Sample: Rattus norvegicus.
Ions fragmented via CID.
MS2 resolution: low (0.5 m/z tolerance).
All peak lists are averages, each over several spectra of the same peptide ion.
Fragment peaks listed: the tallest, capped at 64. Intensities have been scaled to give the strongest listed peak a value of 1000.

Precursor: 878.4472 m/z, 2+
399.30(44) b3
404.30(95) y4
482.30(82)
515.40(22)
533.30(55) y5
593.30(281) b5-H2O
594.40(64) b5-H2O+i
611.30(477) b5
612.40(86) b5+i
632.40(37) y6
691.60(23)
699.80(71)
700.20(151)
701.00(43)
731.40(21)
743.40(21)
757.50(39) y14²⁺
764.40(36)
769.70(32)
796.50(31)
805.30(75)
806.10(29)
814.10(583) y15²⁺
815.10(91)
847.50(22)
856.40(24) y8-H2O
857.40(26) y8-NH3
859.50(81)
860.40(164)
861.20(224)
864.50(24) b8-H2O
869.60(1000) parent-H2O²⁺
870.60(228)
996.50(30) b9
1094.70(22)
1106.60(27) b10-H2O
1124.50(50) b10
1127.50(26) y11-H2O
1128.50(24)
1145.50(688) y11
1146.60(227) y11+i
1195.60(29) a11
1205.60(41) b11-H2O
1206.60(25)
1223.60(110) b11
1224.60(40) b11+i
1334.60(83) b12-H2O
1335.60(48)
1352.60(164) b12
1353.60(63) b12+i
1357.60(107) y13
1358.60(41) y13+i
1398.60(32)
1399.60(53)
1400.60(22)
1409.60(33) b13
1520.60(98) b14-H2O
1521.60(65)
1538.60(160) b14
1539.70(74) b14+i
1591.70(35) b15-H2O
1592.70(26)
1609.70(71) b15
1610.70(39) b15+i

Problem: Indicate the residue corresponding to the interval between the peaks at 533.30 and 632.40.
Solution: The step is 99.10; valine (V) has residue mass 99.07 and matches it.

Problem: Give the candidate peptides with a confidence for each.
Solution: ELRPDGTLNQVEGEAK
Reliability: 0.99
Close rivals: none found

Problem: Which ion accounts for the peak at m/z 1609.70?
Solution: Assignment for m/z 1609.70: b15, i.e. the first 15 residues (ELRPDGTLNQVEGEA), charge 1+.

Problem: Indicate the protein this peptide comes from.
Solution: Apolipoprotein D (Apod, P23593), residues 80 to 95.

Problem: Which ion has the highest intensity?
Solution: m/z 869.60 represents parent-H2O²⁺, namely the whole peptide after loss of water.